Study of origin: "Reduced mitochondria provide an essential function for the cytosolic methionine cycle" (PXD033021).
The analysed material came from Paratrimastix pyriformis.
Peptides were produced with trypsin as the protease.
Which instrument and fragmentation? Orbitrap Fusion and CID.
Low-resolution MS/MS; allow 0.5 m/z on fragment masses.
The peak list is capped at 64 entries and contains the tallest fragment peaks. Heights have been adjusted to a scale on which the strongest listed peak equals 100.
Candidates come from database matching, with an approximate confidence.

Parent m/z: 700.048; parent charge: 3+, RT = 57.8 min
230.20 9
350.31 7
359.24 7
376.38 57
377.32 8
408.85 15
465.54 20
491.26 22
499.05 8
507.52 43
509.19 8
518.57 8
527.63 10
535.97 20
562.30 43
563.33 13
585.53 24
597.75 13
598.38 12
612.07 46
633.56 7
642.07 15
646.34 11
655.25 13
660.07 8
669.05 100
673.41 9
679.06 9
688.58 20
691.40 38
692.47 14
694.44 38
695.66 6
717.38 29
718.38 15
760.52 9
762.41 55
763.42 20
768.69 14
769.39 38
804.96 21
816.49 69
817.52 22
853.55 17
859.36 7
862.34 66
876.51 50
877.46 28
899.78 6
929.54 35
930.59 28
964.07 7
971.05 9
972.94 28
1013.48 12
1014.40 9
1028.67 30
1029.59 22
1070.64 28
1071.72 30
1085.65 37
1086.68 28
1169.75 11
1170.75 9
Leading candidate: (tmt)-ASGNSAVIVGHNAEAN(deam)K(tmt)
Estimated confidence: 0.99
Calculated monoisotopic mass: 2097.1220 Da | Bond coverage: 13 of 16 | Protein: 60S ribosomal protein L8-3 (PAPYR_2809, A0ABQ8UP62) | Taxon: Paratrimastix pyriformis | Measured neutral mass: 2097.122 Da
Annotated peaks: y1 +K(tmt) at 376.38; y2 +N(deam) at 491.26; y3 +A at 562.30; y4 +E at 691.40; y5 +A at 762.41; y6 +N at 876.51; y7 +H at 1013.48; y7 2+ at 507.52; y8 +G at 1070.64; y8 2+ at 535.97; y9 +V at 1169.75; y9 2+ at 585.53; y10 2+ +I at 642.07; y16 2+ at 899.78; b5 at 646.34; b6 +A at 717.38; b7 +V at 816.49; b8 +I at 929.54; b8 2+ at 465.54; b9 +V at 1028.67; b10 +G at 1085.65; b11 2+ +H at 612.07; b12 2+ +N at 669.05; b14 2+ +AE at 769.39; b16 2+ +AN(deam) at 862.34; y4-H2O at 673.41; b12-H2O 2+ at 660.07; parent-H2O 3+ at 694.44; y1 M+1 at 377.32; y3 M+1 at 563.33; y4 M+1 at 692.47; b6 M+1 at 718.38; y5 M+1 at 763.42; b7 M+1 at 817.52; y6 M+1 at 877.46; y7 M+1 at 1014.40; b9 M+1 at 1029.59; b10 M+1 at 1086.68; y9 M+1 at 1170.75